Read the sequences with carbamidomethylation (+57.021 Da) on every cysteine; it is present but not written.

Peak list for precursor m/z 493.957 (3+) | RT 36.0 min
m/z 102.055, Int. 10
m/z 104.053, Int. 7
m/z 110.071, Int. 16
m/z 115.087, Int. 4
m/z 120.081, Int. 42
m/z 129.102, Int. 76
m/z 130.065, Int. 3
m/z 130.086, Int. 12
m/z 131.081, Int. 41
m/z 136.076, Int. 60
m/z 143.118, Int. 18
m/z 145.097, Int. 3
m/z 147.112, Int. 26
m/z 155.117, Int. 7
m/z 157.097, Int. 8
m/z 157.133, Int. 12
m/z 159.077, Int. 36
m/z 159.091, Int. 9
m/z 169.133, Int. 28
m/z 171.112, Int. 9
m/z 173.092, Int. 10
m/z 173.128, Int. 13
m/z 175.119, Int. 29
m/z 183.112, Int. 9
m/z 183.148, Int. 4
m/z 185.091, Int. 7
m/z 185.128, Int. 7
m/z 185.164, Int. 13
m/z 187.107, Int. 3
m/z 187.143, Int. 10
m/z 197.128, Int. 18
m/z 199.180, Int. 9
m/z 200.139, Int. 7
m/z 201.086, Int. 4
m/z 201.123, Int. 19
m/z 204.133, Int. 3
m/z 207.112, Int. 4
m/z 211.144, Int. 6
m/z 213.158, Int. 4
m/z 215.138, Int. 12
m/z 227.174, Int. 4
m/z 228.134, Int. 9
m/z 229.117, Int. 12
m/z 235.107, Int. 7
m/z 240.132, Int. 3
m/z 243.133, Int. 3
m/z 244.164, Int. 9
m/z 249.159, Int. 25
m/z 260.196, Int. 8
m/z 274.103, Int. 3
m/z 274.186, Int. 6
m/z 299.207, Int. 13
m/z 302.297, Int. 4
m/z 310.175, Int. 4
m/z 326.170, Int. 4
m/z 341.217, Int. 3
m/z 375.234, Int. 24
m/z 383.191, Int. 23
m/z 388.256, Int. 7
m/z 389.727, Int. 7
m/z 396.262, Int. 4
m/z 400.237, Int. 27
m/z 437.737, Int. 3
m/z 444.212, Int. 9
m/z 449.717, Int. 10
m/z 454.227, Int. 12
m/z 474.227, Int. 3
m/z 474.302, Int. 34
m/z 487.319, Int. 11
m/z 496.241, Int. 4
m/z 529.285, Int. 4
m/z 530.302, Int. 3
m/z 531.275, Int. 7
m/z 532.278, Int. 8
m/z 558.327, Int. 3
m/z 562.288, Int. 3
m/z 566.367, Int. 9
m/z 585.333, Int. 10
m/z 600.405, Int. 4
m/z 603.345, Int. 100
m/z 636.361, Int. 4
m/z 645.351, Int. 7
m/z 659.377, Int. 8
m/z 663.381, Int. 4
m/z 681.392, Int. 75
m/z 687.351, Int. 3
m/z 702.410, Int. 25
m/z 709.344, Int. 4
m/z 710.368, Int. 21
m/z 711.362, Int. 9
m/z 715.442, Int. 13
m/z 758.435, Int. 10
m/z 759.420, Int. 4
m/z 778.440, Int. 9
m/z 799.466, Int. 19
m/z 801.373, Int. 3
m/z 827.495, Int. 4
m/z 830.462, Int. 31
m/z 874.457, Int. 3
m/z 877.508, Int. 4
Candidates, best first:
- KVAPLGDPVEVTVR - 0.99
Mods: none | Measured neutral mass: 1478.849 Da | Stretches of unproven order: K1-A3, L5-G6
Annotated peaks:
102.055 imm(E)
175.119 y1
211.144 b2-NH3
274.186 y2
299.207 b3
326.170 int. PVE
375.234 y3
383.191 int. PLGD
389.727 b8++
396.262 b4
400.237 y7++
474.302 y4
566.367 b6
585.333 y5-H2O
603.345 y5
663.381 b7-H2O
681.392 b7
702.410 y6
778.440 b8
799.466 y7
877.508 b9

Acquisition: The protease used was trypsin.